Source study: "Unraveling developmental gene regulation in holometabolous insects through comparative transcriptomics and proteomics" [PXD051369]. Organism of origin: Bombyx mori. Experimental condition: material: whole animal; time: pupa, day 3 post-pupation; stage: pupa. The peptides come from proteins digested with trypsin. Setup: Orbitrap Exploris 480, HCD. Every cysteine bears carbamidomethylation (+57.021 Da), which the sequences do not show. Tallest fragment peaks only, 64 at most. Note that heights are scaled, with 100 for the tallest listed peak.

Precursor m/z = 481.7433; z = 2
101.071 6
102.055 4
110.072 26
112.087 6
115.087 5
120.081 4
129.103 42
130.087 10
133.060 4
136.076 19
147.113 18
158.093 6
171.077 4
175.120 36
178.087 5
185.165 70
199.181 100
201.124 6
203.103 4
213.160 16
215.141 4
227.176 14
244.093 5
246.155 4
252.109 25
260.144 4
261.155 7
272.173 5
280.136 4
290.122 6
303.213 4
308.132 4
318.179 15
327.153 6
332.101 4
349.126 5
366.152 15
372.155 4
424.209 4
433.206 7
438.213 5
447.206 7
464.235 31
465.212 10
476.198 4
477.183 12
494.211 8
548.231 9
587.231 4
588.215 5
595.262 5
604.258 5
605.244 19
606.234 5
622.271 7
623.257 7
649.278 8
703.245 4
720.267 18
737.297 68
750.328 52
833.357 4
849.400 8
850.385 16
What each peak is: 129.103 y1-H2O, 130.087 y1-NH3, 147.113 y1, 185.165 a2, 213.160 b2, 261.155 y2, 318.179 y3, 433.206 y4, 548.231 y5, 649.278 y6, 750.328 y7, 849.400 y8
Best candidate: LVTTDDGNK
ID confidence: firm
Mods: none
Monoisotopic mass: 961.4716 Da
Error: +0.4 ppm
Matched intensity: 31%
Organism: Bombyx mori
Observed mass: 961.472 Da
Residues whose order the peaks leave open: none